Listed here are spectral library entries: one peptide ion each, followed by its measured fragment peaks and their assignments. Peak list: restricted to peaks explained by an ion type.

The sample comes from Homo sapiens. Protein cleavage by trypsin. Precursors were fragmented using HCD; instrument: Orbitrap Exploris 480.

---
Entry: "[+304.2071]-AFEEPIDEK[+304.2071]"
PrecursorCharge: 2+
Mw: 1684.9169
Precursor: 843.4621
mz_values: [120.0812, 305.2149, 348.2571, 376.2523, 451.3203, 523.3206, 580.3627, 652.3639, 695.3932, 753.4086, 781.4077, 905.5247, 1106.5728]
intensity_values: [15, 52, 14, 40, 100, 13, 27, 32, 18, 11, 37, 32, 12]
assignment: ["Imm-F", "cleaved tag", "a1", "b1", "y1", "b2", "y2", "b3", "y3", "a4", "b4", "y5", "b7"]
Probability: 99%